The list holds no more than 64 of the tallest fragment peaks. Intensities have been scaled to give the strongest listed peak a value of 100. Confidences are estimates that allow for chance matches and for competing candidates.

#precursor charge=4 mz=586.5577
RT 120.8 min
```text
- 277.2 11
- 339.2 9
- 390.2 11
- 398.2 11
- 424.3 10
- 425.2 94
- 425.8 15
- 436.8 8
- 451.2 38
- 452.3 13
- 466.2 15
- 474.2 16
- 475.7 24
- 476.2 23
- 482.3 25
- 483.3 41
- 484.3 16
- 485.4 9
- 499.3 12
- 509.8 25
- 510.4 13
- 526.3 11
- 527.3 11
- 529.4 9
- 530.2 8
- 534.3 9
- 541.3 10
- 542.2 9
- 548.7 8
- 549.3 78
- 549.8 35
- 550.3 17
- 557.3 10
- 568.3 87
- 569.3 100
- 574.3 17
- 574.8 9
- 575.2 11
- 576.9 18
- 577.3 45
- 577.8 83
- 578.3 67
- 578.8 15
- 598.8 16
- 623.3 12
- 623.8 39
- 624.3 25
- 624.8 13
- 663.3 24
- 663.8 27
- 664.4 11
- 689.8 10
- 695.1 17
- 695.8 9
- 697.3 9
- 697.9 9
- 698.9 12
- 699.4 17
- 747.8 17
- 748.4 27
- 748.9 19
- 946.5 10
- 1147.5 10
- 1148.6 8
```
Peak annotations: 451.2 -> y1, 452.3 -> y1 13C, 476.2 -> b4, 509.8 -> b9++, 549.3 -> y7++, 574.3 -> b10++, 623.8 -> b11++, 663.8 -> y9++, 697.3 -> b12++, 699.4 -> y10++, 747.8 -> b13++, 748.9 -> y11++, 1147.5 -> b10, 1148.6 -> b10 13C
Candidate: FLSQPFQVAEVFTGHM[+15.9949]GK[+304.2054] (confidence 0.98)
Modified residues: oxidation on M16 and an iTRAQ 8-plex tag on K18; Molecular formula: C101[13C]7H163N26[15N]O29S; Calculated monoisotopic mass: 2342.2036 Da; Error: -0.8 ppm; Share of listed intensity explained: 24%; Bonds covered: 9 of 17; Protein match: ATP synthase F(1) complex subunit beta, mitochondrial (ATP5F1B, P06576); Observed mass: 2342.202 Da

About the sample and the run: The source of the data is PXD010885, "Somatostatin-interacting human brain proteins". Sample source (organism): Homo sapiens. Recorded for this sample: material: brain frontal lobe extract; clinical group: non-dementia postmortem; extract: streptavidin affinity capture eluate with biotinylated somatostatin peptide baits; mixed baits: SST28, SST14, SST14Δ7–10 control. The digest was prepared with trypsin. MS instrument: Orbitrap Fusion ETD | fragmentation: CID. Fragments were measured at unit resolution, so match them within 0.5 m/z.